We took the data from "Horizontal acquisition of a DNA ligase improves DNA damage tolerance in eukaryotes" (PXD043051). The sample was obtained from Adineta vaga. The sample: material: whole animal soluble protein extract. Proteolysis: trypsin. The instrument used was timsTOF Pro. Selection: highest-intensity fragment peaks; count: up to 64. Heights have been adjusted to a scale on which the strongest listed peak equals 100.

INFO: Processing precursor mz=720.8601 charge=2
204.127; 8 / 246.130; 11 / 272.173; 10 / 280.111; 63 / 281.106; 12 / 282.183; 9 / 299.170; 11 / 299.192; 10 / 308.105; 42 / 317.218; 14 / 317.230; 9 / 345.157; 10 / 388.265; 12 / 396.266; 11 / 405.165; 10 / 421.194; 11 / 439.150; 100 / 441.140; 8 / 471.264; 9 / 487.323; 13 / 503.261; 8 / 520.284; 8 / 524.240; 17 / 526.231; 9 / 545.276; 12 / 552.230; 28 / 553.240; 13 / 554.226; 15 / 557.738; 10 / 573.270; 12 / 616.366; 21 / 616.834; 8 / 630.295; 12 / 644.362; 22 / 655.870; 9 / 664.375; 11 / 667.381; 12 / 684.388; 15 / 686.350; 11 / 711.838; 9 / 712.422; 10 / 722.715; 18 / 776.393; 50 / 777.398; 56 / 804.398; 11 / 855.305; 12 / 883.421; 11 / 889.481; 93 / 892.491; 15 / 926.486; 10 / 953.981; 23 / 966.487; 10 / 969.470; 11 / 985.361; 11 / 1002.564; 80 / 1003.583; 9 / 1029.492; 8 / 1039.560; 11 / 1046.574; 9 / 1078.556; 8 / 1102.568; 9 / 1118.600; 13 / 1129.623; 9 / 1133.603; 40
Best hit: C[Carbamidomethyl]FMLLC[Carbamidomethyl]EVALGK
How sure: 80%
Lower-ranked matches: C[Carbamidomethyl]FMILC[Carbamidomethyl]EVALGK - 15%
Mass alone cannot separate the I and L versions.
Observed mass: 1439.706 Da
Ion assignments (top candidate): {"a2": 280.111, "b2": 308.105, "y3": 317.218, "b3": 439.150, "y5": 487.323, "b4": 552.230, "y6": 616.366, "y7": 776.393, "y8": 889.481, "y9": 1002.564, "y10": 1133.603}